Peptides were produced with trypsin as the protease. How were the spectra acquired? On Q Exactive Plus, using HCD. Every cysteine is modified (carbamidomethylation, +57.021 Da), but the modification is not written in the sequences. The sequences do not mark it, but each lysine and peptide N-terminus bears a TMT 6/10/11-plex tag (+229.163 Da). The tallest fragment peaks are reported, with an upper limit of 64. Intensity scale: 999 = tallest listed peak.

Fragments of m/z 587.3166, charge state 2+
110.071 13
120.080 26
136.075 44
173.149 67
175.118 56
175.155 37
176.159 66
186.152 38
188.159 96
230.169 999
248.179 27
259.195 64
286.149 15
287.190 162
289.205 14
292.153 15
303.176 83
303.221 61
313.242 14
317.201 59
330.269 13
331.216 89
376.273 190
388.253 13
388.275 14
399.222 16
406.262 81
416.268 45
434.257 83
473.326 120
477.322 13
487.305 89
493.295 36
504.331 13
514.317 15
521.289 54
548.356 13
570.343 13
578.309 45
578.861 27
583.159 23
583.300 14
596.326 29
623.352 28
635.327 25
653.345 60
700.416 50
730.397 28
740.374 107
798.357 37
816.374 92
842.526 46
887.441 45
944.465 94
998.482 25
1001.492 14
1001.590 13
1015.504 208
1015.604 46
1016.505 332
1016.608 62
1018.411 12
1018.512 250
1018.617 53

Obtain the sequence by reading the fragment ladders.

The precursor is at m/z 587.3166, its charge is 2+, and its neutral mass is 1172.619 Da.

y ladder, read from the C-terminal end, beginning with water plus a proton (19.018):
y1 376.273: +357.255 = K(+229.16)
y ion 596.326: +220.053 = an open gap
y ion 653.345: +57.019 = G
y ion 740.374: +87.029 = S
y ion 887.441: +147.067 = F
Taking the last y ion from MH+ leaves 286.18 = G with the terminal +229.16

Beginning at a proton (1.007), read the b ions from the N-terminus:
b1 287.190: +286.183 = G with the terminal +229.16
b2 434.257: +147.067 = F
b3 521.289: +87.032 = S
b4 578.309: +57.020 = G
b5 635.327: +57.018 = G
b6 798.357: +163.030 = M(+31.99)
(MH+ - H2O) less the final b ion: 357.26 = K(+229.16)

The matched peptide is GFSGGM(+31.99)K, calculated mass 1172.627 Da.

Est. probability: 90%
Ions assigned:
mz,ion
120.08,imm F
230.17,cleaved tag
259.20,a1
287.19,b1
376.27,y1
406.26,a2
434.26,b2
493.30,a3
521.29,b3
578.31,b4
596.33,y3
635.33,b5
653.35,y4
740.37,y5
798.36,b6
887.44,y6